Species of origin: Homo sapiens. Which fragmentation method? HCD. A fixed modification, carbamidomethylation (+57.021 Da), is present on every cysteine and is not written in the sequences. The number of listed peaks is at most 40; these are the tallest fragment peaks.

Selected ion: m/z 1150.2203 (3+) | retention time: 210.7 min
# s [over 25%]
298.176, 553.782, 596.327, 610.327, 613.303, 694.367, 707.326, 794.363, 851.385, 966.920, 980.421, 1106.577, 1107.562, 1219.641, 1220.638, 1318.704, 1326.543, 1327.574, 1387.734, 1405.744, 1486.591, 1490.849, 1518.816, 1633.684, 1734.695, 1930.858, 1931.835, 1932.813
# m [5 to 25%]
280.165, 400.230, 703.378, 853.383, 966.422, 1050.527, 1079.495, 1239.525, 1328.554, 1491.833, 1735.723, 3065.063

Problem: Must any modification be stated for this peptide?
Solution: No modification to report.

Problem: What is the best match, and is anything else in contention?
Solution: INDGGRPPLEGIVSLPVTFCSCVEGSCFRPAG
ID confidence: 0.99
Runners-up: none

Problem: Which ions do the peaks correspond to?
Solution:
851.385	y8
980.421	y9
1930.858	y17
1518.816	b15
1106.577	b11
1486.591	y13
1326.543	y12
553.782	b11++
613.303	b6
1387.734	b14-H2O
707.326	y6
1734.695	y15
1633.684	y14
1318.704	b13
610.327	b12++
1220.638	b12 isotope
1405.744	b14
298.176	internal SLP
794.363	y7
1219.641	b12
694.367	b14-H2O++
280.165	internal SLP-H2O
400.230	y4
1079.495	y10
1239.525	y11
703.378	b14++